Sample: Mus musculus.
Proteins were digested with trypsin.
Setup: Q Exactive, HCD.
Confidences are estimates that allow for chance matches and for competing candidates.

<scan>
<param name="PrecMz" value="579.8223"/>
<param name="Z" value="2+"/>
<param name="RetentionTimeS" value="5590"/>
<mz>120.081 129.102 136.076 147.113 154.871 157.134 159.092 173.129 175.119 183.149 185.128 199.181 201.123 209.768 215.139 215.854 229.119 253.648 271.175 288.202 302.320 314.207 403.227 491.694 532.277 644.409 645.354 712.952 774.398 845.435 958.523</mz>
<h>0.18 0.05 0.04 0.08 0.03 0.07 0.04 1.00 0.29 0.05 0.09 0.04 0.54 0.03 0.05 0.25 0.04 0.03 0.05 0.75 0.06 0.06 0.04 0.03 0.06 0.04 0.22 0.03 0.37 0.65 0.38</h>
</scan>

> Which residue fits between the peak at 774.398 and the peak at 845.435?
A difference of 71.037 is observed; it matches alanine (A), residue mass 71.037.

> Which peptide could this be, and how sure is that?
SLLAEIEDLR [firm, 99%]

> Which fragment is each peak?
y1 175.119, y2 288.202, y3 403.227, y4 532.277, y5 645.354, y6 774.398, y7 845.435, y8 958.523, b2 201.123, b3 314.207, y2-NH3 271.175, a2 173.129, internal-LA-CO 157.134, internal-LA 185.128, internal-DL 229.119

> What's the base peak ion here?
m/z 173.129 is identified as a2, representing the first 2 residues (SL), charge 1+, minus CO.

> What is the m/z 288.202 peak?
Ion y2 is the peak at m/z 288.202: the last 2 residues (LR), charge 1+.